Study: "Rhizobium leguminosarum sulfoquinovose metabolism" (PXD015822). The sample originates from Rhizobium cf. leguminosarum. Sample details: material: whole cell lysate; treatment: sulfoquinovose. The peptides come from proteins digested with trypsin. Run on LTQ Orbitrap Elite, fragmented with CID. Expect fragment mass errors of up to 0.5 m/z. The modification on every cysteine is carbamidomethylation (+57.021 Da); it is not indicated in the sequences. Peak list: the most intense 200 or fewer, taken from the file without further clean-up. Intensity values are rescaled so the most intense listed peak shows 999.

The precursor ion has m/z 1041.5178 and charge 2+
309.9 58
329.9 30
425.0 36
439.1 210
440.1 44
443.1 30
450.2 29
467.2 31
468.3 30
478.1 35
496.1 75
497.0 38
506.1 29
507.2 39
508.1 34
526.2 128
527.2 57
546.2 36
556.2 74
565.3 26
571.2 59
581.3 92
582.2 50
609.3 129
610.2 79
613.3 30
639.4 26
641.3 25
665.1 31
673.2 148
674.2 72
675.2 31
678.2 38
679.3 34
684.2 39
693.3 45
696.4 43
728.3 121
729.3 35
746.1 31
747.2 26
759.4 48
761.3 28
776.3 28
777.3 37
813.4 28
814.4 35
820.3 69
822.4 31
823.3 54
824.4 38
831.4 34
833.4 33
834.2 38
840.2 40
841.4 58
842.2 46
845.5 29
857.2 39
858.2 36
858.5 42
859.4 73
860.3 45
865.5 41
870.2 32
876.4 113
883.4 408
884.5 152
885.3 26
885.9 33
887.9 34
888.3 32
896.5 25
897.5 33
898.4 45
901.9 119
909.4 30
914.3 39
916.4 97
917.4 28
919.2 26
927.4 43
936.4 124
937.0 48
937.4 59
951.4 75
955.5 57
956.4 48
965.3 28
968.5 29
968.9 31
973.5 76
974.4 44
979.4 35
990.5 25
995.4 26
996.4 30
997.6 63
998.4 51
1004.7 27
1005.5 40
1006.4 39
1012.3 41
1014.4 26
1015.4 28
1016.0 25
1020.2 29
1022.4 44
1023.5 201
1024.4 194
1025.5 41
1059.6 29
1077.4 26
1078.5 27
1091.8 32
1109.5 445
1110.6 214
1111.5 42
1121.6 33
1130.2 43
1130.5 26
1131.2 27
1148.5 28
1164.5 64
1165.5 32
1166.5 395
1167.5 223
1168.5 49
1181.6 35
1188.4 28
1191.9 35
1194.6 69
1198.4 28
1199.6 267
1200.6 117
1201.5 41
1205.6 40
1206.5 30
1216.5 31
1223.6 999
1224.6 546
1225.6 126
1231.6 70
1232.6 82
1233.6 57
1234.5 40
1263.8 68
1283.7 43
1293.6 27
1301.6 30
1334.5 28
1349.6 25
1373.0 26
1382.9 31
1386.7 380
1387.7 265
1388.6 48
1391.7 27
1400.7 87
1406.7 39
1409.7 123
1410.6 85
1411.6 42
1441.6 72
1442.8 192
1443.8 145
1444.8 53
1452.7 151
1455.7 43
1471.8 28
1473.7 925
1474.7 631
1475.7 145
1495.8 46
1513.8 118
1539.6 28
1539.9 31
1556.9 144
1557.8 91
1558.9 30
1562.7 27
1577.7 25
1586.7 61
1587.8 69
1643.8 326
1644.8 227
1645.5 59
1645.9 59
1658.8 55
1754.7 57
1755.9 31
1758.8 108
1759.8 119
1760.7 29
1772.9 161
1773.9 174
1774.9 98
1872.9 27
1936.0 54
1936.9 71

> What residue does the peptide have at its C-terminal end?
K, that is, lysine.

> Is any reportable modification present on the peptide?
No modification to report.

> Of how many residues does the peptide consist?
19 residues long.

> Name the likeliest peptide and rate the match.
PLIDGISYGGPEPLFTDYK (strong, 90%)

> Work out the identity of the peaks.
526.2 (y4), 673.2 (y5), 883.4 (y7), 1109.5 (y9), 1166.5 (y10), 1223.6 (y11), 1386.7 (y12), 1473.7 (y13), 1586.7 (y14), 1643.8 (y15), 1758.8 (y16), 936.4 (y17++), 439.1 (b4), 609.3 (b6), 696.4 (b7), 859.4 (b8), 916.4 (b9), 973.5 (b10), 1199.6 (b12), 1409.7 (b14), 1556.9 (b15), 1772.9 (b17), 1936.0 (b18), 865.5 (y7-H2O), 995.4 (y8-NH3), 1148.5 (y10-H2O), 728.3 (y13-H2O++), 841.4 (b8-H2O), 898.4 (b9-H2O), 955.5 (b10-H2O), 1181.6 (b12-H2O), 1391.7 (b14-H2O), 581.3 (a6), 440.1 (b4 13C), 527.2 (y4 13C), 674.2 (y5 13C), 860.3 (b8 13C), 884.5 (y7 13C), 917.4 (b9 13C), 974.4 (b10 13C), 1110.6 (y9 13C), 1167.5 (y10 13C), 1200.6 (b12 13C), 1224.6 (y11 13C), 1387.7 (y12 13C), 1410.6 (b14 13C), 1474.7 (y13 13C), 1557.8 (b15 13C), 1587.8 (y14 13C), 1644.8 (y15 13C), 1759.8 (y16 13C), 1773.9 (b17 13C), 1936.9 (b18 13C)